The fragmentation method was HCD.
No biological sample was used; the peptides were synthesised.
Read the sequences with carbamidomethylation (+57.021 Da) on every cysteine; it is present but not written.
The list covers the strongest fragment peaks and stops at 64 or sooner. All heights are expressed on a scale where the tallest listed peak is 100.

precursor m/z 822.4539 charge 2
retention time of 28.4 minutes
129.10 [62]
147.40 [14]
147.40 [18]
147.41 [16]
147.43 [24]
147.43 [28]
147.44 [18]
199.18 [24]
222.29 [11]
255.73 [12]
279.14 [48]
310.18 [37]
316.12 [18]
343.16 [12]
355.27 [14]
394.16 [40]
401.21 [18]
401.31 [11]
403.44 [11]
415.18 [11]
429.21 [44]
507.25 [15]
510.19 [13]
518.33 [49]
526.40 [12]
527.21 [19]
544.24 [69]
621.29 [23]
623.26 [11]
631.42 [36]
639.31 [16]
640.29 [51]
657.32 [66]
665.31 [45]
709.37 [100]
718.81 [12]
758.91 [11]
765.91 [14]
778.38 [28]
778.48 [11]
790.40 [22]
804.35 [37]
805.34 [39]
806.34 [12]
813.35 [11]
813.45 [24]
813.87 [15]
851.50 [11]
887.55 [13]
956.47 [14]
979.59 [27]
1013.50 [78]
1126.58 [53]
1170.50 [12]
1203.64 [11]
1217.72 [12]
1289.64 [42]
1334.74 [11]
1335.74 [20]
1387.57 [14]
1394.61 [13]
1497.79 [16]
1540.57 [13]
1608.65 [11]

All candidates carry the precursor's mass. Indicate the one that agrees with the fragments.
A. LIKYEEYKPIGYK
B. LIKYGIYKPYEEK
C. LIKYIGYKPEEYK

C - LIKYIGYKPEEYK. b and y ions matched to peaks: 9 for A, 11 for B and 16 for C.

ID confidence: secure
Fragment matches: 310.18 = y2 +YK | 665.31 = y5 +PEE | 956.47 = y7 +YK | 1013.50 = y8 +G | 507.25 = y8^2 | 1126.58 = y9 +I | 1289.64 = y10 +Y | 709.37 = y11^2 +K | 765.91 = y12^2 +I | 355.27 = b3 +LIK | 518.33 = b4 +Y | 631.42 = b5 +I | 851.50 = b7 +GY | 979.59 = b8 +K | 1334.74 = b11 +PEE | 1497.79 = b12 +Y | 129.10 = y1-H2O | 199.18 = a2 | 813.45 = p-H2O^2